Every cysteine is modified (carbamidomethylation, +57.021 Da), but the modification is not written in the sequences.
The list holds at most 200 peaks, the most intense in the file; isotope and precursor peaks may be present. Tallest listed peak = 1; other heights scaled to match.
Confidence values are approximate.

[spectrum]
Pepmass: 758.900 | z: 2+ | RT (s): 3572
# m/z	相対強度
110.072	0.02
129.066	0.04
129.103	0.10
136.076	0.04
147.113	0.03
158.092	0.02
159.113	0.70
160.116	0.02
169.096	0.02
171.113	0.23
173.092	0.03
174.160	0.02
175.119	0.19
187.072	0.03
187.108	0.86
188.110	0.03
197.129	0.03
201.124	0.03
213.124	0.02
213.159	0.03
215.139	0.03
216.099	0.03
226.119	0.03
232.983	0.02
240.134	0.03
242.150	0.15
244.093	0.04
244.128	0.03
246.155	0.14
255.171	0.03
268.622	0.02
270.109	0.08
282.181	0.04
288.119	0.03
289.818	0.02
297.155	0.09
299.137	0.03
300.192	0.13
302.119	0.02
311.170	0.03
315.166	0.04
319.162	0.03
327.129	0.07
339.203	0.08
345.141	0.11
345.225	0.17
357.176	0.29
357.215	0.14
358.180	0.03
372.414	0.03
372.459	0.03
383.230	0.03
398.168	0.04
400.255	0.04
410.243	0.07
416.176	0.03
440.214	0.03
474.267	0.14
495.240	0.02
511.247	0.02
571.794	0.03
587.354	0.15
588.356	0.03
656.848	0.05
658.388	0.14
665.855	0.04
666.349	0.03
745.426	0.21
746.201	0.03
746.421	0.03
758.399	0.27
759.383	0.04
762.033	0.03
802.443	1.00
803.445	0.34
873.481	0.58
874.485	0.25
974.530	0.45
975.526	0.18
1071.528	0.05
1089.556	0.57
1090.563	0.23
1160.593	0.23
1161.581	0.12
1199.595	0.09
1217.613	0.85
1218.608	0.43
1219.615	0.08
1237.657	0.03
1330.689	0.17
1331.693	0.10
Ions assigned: 129.07 (int. GA) | 158.09 (y_1-NH3) | 159.11 (a_2) | 160.12 (a_2 isotope) | 169.10 (b_2-H2O) | 171.11 (int. IG) | 173.09 (int. TA) | 175.12 (y_1) | 187.07 (int. AD) | 187.11 (b_2) | 188.11 (b_2 isotope) | 213.16 (int. VI) | 216.10 (int. AGS) | 242.15 (int. IGA) | 244.09 (int. GAD) | 246.16 (y_2) | 270.11 (int. ADT-H2O) | 282.18 (b_3-H2O) | 288.12 (int. ADT) | 300.19 (b_3) | 339.20 (b_4-H2O) | 345.14 (int. GADT) | 345.23 (y_3) | 357.18 (int. IGAD) | 357.22 (b_4) | 358.18 (int. IGAD isotope) | 410.24 (b_5-H2O) | 474.27 (y_4) | 571.79 (y_12-H2O²⁺) | 587.35 (y_5) | 588.36 (y_5 isotope) | 656.85 (y_14-H2O²⁺) | 658.39 (y_6) | 665.86 (y_14²⁺) | 745.43 (y_7) | 802.44 (y_8) | 803.45 (y_8 isotope) | 873.48 (y_9) | 874.49 (y_9 isotope) | 974.53 (y_10) | 975.53 (y_10 isotope) | 1089.56 (y_11) | 1090.56 (y_11 isotope) | 1160.59 (y_12) | 1199.60 (y_13-H2O) | 1217.61 (y_13) | 1218.61 (y_13 isotope) | 1219.62 (y_13 2nd isotope) | 1330.69 (y_14) | 1331.69 (y_14 isotope)
Putative IDs: {"SVIGADTAGSALEVAR": 0.99}
Calculated mass: 1515.7893 Da
Share of listed intensity explained: 85%
Source protein: prephenate dehydratase (Pden_1809, A1B312)
Position in protein: 127-142
Precursor neutral mass: 1515.785 Da

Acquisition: Sample from Paracoccus denitrificans PD1222. Experimental condition: strain: PD1222; material: cells; time: mid-exponential phase; extract: SDS lysate, tryptic peptides (SP3). Cleavage enzyme: trypsin. The instrument in this experiment was Q Exactive.